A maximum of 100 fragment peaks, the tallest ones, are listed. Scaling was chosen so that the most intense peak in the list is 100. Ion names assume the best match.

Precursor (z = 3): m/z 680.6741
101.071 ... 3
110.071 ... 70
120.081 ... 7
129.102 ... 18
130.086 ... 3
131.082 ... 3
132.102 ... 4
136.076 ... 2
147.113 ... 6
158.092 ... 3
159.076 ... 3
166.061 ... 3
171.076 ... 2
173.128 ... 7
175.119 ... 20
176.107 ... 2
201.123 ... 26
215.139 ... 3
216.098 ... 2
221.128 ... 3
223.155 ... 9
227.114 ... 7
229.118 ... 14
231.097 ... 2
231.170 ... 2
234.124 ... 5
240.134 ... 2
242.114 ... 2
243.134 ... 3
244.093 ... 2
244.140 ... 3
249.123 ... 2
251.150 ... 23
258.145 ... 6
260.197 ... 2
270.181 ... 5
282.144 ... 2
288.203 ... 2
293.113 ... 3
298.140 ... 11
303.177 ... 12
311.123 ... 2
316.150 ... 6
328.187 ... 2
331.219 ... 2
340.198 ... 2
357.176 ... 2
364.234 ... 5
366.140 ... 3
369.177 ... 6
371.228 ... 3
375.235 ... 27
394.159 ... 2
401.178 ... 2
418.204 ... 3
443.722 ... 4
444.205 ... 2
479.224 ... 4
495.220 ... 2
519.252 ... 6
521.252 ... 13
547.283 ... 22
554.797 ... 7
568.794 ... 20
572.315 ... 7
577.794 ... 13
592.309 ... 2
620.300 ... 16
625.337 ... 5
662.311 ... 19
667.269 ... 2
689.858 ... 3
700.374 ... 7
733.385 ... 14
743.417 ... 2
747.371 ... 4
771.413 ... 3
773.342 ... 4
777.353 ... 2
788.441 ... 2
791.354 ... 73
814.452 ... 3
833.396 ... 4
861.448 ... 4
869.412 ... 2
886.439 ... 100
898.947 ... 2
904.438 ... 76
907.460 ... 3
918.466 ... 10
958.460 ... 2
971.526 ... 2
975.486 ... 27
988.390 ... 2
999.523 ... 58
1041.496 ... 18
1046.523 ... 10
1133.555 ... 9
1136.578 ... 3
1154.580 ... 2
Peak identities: 101.071 Q immonium; 110.071 H immonium; 158.092 y1-NH3; 173.128 internal-LS-CO; 175.119 y1; 201.123 internal-LS; 215.139 internal-IE-CO; 216.098 internal-SGA; 223.155 internal-LH-CO; 227.114 b2-NH3; 229.118 internal-DL; 240.134 internal-LSG-H2O; 243.134 internal-IE; 244.140 b2; 251.150 internal-LH; 258.145 internal-LSG; 288.203 y2; 298.140 internal-DSI-H2O; 316.150 internal-DSI; 340.198 b3-NH3; 364.234 internal-LHI; 375.235 y3; 443.722 b9++; 444.205 y8-NH3++; 495.220 internal-HIED; 521.252 y9++; 547.283 y5; 568.794 b11++; 572.315 b6; 577.794 y10++; 625.337 b12++; 662.311 y6; 689.858 b13++; 700.374 b7; 743.417 a8; 747.371 b14++; 771.413 b8; 773.342 y7-H2O; 791.354 y7; 833.396 b16++; 869.412 b9-NH3; 886.439 b9; 898.947 y17++; 904.438 y8; 971.526 a10; 999.523 b10; 1041.496 y9; 1136.578 b11; 1154.580 y10
Ranking: {"SRLSGAQADLHIEDGDSIR": "99%"}
Mods: none | Molecular formula: C83H138N28O32 | Monoisotopic mass: 2039.0032 Da | Precursor mass error: -1.3 ppm | Explained intensity: 75% | Protein: Persulfide dioxygenase ETHE1, mitochondrial (ETHE1, O95571) | Protein's organism: Homo sapiens | Observed mass: 2039.000 Da | Residues the ladder does not order: S1-R2, L3-A6, G15-D16

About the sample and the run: Sample species: Homo sapiens. Recorded for this sample: clinical group: histologically normal; time: adult; material: B cells; extract: basic reversed-phase peptide fractionation; method: basic reversed-phase fractionation, LTQ Orbitrap Velos; fraction: 17. The data were collected using HCD fragmentation.